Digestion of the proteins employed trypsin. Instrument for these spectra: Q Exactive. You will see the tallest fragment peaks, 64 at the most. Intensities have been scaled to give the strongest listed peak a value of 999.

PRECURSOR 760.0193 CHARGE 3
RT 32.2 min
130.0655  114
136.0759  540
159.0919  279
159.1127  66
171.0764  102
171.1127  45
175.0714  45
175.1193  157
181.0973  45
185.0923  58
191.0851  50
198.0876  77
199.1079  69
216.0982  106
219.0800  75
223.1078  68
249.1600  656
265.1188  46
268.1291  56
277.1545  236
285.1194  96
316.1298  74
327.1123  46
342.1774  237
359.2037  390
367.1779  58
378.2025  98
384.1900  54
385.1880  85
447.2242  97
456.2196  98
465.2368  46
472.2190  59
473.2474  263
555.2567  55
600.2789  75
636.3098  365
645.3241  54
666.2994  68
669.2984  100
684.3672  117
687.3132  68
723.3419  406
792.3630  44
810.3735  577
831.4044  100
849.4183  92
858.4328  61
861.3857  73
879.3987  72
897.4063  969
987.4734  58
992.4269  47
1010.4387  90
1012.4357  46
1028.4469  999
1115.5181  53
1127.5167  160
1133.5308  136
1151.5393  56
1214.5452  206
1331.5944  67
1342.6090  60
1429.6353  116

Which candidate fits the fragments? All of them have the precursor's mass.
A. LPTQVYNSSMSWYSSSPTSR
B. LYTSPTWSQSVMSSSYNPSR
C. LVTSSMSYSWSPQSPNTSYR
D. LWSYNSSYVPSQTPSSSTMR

Answer: B

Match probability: 0.99
Peak annotations:
  175.12 y1 +R
  359.20 y3 +PS
  473.25 y4 +N
  636.31 y5 +Y
  723.34 y6 +S
  810.37 y7 +S
  897.41 y8 +S
  1028.45 y9 +M
  1127.52 y10 +V
  1214.55 y11 +S
  1342.61 y12 +Q
  1429.64 y13 +S
  277.15 b2 +LY
  378.20 b3 +T
  465.24 b4 +S
  849.42 b7 +PTW
  1151.54 b10 +SQS
  342.18 y3-NH3
  456.22 y4-NH3
  792.36 y7-H2O
  879.40 y8-H2O
  1010.44 y9-H2O
  555.26 y10-H2O²⁺
  447.22 b4-H2O
  645.32 b6-H2O
  831.40 b7-H2O
  1133.53 b10-H2O
  249.16 a2
  171.11 internal PT-CO
  175.07 internal SS
  181.10 internal PT-H2O
  185.09 internal SP
  191.09 internal MS-CO
  198.09 internal SQ-H2O
  199.11 internal PT
  216.10 internal SQ
  219.08 internal MS
  265.12 internal YT
  367.18 internal PTW-H2O
  385.19 internal PTW
  472.22 internal SPTW
  600.28 internal PTWSQ
  687.31 internal PTWSQS
  136.08 immonium Y
  159.09 immonium W